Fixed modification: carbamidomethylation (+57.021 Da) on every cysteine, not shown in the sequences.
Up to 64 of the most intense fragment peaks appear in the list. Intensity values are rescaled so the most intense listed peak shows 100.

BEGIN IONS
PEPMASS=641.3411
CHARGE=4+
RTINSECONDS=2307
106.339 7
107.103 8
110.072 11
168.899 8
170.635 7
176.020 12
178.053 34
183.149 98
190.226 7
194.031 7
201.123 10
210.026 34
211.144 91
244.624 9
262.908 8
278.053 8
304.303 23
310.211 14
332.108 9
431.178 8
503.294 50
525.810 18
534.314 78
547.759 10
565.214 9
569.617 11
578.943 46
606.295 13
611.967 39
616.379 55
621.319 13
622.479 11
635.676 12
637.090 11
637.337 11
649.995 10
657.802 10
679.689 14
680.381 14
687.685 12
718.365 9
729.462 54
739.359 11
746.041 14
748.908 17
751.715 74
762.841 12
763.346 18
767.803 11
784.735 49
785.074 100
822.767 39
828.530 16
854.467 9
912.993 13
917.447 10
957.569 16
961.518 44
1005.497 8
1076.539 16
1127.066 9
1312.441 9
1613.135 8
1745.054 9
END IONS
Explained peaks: 110.072 Imm-H | 183.149 a2 | 201.123 int(VT) | 211.144 b2 | 310.211 b3 | 332.108 int(TDD) | 431.178 int(VTDD) | 503.294 y4 | 534.314 y9-H2O 2+ | 578.943 b15 3+ | 611.967 b16 3+ | 616.379 y5 | 637.090 p-NH3 4+ | 637.337 p-NH3 4+ isotope | 679.689 y17 3+ | 680.381 y11 2+ | 729.462 y6 | 739.359 b13 2+ | 748.908 y12 2+ | 751.715 y19 3+ | 784.735 y20 3+ | 785.074 y20 3+ isotope | 828.530 y7 | 912.993 y15 2+ | 917.447 b16 2+ | 957.569 y8 | 961.518 y16 2+ | 1076.539 y18 2+ | 1127.066 y19 2+
Peptide call: PLVTDDPTQVHHHQEVILVQTR
How sure: confident
Modified residues: none; Chemical formula: C112H180N34O35; Explained intensity: 69%; Precursor neutral mass: 2561.335 Da; Stretches of unproven order: P1-L2, T8-V10, V19-R22

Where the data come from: The analysed material came from Homo sapiens. Sample details: strain: U2OS; material: cells; method: Q Exactive HF; fraction: F4. Spectra were acquired by HCD fragmentation.